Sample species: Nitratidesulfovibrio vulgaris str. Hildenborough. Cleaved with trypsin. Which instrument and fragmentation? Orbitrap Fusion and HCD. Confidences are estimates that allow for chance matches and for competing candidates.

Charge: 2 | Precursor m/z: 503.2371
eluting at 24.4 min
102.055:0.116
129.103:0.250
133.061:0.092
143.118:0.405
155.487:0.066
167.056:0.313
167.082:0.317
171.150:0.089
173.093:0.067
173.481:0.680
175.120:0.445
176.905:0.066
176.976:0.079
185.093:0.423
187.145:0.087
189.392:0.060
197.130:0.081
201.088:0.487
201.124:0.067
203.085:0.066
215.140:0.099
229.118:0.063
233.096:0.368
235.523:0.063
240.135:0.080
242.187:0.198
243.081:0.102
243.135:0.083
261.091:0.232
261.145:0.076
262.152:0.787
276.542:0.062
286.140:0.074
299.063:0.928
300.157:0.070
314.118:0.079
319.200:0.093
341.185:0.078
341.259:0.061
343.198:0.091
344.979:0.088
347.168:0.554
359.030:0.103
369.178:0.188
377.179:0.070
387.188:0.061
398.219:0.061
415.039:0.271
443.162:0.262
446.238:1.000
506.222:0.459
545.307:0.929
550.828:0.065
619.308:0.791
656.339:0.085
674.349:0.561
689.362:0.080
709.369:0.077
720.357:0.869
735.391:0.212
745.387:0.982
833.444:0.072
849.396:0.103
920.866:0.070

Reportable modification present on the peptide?
Modifications to report: none.

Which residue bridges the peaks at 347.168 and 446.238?
A gap of 99.070 fits valine (V), residue mass 99.068.

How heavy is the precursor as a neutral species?
1004.460 Da, the result of (m/z minus 1.00728) times 2.

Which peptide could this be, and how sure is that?
EMAEVVGDR
Confidence: 99%

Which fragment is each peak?
a1	102.055
y1	175.120
a2	233.096
b2-H2O	243.081
b2	261.091
internal AEV	300.157
b3-H2O	314.118
y3	347.168
b4-H2O	443.162
y4	446.238
y5	545.307
y6-H2O	656.339
y6	674.349
y7	745.387
Probably mixed in: GDLTLEDSR, 2+, precursor 503.25. Ions: y2 262.152, b3 286.140, y3 377.179, b4 387.188, y4 506.222, y5 619.308, y6 720.357, y7 833.444